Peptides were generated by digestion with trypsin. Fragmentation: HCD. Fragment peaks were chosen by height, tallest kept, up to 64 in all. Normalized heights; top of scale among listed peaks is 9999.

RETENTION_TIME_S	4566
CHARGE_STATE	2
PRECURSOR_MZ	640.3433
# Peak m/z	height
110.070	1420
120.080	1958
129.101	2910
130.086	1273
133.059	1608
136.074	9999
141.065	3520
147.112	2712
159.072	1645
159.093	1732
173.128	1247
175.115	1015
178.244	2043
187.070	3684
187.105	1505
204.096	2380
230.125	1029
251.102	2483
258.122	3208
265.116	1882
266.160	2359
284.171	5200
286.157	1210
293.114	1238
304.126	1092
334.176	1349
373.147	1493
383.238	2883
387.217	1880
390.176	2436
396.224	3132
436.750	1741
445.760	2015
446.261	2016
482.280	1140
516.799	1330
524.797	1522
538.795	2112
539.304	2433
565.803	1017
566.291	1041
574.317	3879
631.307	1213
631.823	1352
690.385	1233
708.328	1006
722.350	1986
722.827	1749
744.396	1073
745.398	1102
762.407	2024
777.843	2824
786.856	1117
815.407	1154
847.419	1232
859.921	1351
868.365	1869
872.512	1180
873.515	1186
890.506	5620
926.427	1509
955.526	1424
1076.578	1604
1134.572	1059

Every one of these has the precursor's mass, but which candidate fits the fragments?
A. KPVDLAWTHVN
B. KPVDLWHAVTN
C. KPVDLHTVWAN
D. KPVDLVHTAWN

Candidate C, KPVDLHTVWAN. Series b and y, matched ions: 2 for A, 2 for B, 10 for C and 5 for D.

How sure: confident
Explained peaks:
110.070,immonium H
133.059,y1
159.093,immonium W
187.070,y2-NH3
204.096,y2
373.147,y3-NH3
387.217,b7-H2O^2
390.176,y3
396.224,b7^2
436.750,b8-H2O^2
445.760,b8^2
446.261,b8^2 13C
538.795,b9^2
565.803,b10-NH3^2
574.317,b10^2
631.823,parent-NH3^2
690.385,b6
872.512,b8-H2O
873.515,b8-H2O 13C
890.506,b8
1076.578,b9
1134.572,y10-NH3